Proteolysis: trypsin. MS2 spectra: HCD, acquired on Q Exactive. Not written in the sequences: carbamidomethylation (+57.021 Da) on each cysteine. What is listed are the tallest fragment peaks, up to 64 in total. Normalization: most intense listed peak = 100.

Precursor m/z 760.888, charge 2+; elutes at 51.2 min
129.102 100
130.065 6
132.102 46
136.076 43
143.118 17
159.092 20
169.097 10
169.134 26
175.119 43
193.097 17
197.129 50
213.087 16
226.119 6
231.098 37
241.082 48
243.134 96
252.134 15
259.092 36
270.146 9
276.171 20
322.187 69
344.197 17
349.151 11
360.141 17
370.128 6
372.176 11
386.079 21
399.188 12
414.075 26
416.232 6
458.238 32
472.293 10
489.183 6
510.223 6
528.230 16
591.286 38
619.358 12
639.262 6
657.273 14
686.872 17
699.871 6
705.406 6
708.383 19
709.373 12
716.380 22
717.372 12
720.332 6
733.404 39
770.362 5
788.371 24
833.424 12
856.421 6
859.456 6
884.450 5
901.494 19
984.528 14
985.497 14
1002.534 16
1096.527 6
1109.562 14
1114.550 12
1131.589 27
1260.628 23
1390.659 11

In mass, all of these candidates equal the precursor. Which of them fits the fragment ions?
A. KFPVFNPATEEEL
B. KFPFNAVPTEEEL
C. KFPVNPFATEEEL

KFPVFNPATEEEL, labeled A.

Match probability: 99%
Ion assignments: 132.102 (y1), 788.371 (y7), 276.171 (b2), 472.293 (b4), 619.358 (b5), 733.404 (b6), 901.494 (b8), 1002.534 (b9), 1131.589 (b10), 1260.628 (b11), 243.134 (y2-H2O), 372.176 (y3-H2O), 770.362 (y7-H2O), 716.380 (b6-NH3), 984.528 (b9-H2O), 1114.550 (b10-NH3), 705.406 (a6), 252.134 (internal-PAT-H2O), 270.146 (internal-PAT), 344.197 (internal-FPV), 360.141 (internal-TEE), 399.188 (internal-PATE), 458.238 (internal-PVFN), 489.183 (internal-TEEE), 528.230 (internal-PATEE), 657.273 (internal-PATEEE)